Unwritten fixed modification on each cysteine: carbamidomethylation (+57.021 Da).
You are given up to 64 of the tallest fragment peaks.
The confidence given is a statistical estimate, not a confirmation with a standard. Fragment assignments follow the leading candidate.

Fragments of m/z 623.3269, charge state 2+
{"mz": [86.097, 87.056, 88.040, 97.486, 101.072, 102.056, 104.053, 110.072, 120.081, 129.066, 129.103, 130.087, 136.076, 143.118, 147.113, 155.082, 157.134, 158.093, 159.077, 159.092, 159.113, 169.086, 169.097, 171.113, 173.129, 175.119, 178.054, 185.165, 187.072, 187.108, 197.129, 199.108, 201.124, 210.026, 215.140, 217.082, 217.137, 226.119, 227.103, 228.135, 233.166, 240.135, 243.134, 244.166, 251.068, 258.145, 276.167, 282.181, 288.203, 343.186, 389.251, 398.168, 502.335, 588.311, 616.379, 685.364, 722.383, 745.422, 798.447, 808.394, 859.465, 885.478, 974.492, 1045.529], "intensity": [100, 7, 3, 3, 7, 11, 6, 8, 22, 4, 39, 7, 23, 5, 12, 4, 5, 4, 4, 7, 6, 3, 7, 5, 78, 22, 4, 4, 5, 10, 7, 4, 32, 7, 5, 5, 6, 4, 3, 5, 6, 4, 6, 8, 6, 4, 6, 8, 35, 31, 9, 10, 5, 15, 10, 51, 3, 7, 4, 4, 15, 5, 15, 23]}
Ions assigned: imm L/I (86.097); imm N (87.056); imm D (88.040); imm E (102.056); y1-NH3 (158.093); int. AD-CO (159.077); a2 (173.129); y1 (175.119); int. AD (187.072); int. LT-H2O (197.129); b2 (201.124); int. LT (215.140); int. NI (228.135); a3 (244.166); y2 (276.167); y3 (389.251); y4 (502.335); y5 (616.379); y6 (745.422); y7 (859.465); y8 (974.492); y9 (1045.529)
Rank 1: SLADNENILTR (almost certain)
Elemental formula: C51H88N16O20 | Theoretical neutral mass: 1244.6361 Da | Intensity explained: 48% | Bonds covered: 9 of 10 | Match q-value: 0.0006 | Residues the ladder does not order: S1-L2

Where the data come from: Cleaved with trypsin. Fragmentation by HCD; spectra measured on Q Exactive.